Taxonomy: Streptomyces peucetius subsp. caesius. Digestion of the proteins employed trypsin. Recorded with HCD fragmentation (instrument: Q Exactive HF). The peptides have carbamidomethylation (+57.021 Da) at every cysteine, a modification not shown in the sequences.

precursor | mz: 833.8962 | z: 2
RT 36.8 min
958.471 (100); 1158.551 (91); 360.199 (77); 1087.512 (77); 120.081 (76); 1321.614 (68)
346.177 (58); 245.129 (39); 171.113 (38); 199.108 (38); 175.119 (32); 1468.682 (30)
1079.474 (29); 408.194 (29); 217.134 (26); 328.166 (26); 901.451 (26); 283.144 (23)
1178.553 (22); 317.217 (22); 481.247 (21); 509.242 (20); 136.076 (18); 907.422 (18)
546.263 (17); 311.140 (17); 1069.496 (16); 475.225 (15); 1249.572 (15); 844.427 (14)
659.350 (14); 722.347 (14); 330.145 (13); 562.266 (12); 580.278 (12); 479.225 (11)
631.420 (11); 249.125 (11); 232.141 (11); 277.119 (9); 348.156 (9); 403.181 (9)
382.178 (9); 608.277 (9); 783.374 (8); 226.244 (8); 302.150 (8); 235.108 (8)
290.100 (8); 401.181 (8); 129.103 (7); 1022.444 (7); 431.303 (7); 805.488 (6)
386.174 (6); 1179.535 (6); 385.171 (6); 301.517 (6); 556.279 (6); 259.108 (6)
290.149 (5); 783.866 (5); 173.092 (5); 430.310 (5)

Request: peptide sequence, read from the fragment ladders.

Precursor: m/z 833.8962; charge: 2+; neutral mass: 1665.778 Da.

y ladder, starting at 19.018 for water plus a proton, read from the C-terminus:
y1 175.119: +156.101 = R
y2 232.141: +57.022 = G
y3 360.199: +128.058 = Q
y4 475.225: +115.026 = D
y5 546.263: +71.038 = A
y6 659.350: +113.087 = L/I
y8 844.427: +185.077 = perhaps A + N, or G + Q (order unknown)
y9 901.451: +57.024 = G
y10 958.471: +57.020 = G
y11 1087.512: +129.041 = E
y12 1158.551: +71.039 = A
y13 1321.614: +163.063 = Y
y14 1468.682: +147.068 = F
Subtracting the last y ion from MH+: 198.10 = perhaps P + T (order unknown)

b ladder from the N-terminus, baseline proton = 1.007:
b2 199.108: +198.101 = perhaps P + T (order unknown)
b3 346.177: +147.069 = F
b4 509.242: +163.065 = Y
b5 580.278: +71.036 = A

Combined: (198.101 Da)FYAEGG(185.077 Da)LADQGR. These steps give only the mass of each gap. L is written for L/I.

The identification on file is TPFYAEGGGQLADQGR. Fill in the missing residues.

TP weighs 198.100, for the gap of 198.101.
GQ weighs 185.080, for the gap of 185.077.
Its calculated mass is 1665.775 Da, and the precursor gives 1665.778.

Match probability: 99%
Annotation:
- immonium F, 120.08
- immonium Y, 136.08
- a2, 171.11
- y1, 175.12
- b2, 199.11
- internal-PF-CO, 217.13
- y2, 232.14
- internal-YA, 235.11
- internal-PF, 245.13
- internal-FY-CO, 283.14
- internal-FY, 311.14
- b3-H2O, 328.17
- b3, 346.18
- y3, 360.20
- internal-FYA, 382.18
- internal-PFY, 408.19
- y4, 475.23
- a4, 481.25
- b4, 509.24
- y5, 546.26
- b5-H2O, 562.27
- b5, 580.28
- y6, 659.35
- y15^2, 783.37
- y8, 844.43
- y9, 901.45
- y10, 958.47
- y11-H2O, 1069.50
- y11, 1087.51
- y12, 1158.55
- y13, 1321.61
- y14, 1468.68
Probably co-isolated: EFAAAVGDANPAYTDR (2+), giving b2 277.12, y2 290.15, b3 348.16, y6 722.35, y8 907.42, y10 1079.47